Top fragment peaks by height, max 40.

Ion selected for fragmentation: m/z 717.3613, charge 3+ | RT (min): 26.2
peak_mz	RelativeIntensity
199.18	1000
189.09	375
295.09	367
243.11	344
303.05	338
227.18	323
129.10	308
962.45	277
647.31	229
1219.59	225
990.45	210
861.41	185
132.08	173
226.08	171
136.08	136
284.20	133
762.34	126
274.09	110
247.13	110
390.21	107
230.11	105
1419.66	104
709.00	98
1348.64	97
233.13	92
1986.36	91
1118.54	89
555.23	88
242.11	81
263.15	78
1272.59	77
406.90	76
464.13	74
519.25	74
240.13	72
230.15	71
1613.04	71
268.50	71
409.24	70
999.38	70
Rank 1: LLGTTSSAAETKEVDQESQR, 0.99
PTMs: none | Mass error: +5.7 ppm | Intensity explained: 54% | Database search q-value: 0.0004 | Protein: Beta-1,3-galactosyltransferase 5 (B3GALT5, Q9Y2C3) | Neutral mass: 2149.062 Da | Termini: one end was not made by the enzyme | Order taken from the database: T4-A8, S18-R20
Ion assignments: 189.09 is int TS; 199.18 is a2; 227.18 is b2; 230.11 is int SAA; 230.15 is int TK; 284.20 is b3; 390.21 is y3; 519.25 is y4; 647.31 is y5; 762.34 is y6; 861.41 is y7; 962.45 is y18++; 990.45 is y8; 1118.54 is y9; 1219.59 is y10; 1348.64 is y11; 1419.66 is y12

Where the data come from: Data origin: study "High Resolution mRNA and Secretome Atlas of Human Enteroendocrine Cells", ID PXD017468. The sample was taken from Homo sapiens. Human gut organoids were induced to form enteroendocrine cells by transient NEUROG3 expression to map the hormones and peptides these cells secrete. Conditioned media from forskolin-stimulated organoids were split by a 10 kDa filter, and the endogenous peptide filtrate was analysed by LC-MS. Ileal enteroendocrine organoid secretomes are compared with control organoids in triplicate. Recorded for this sample: material: organoid conditioned medium; treatment: forskolin; dose: 10 µM; time: 24 h secretion after 5 days differentiation; extract: 10 kDa filtrate, endogenous peptides. Cleaved with trypsin. Peptides were fragmented with HCD and the spectra were recorded on Q Exactive HF.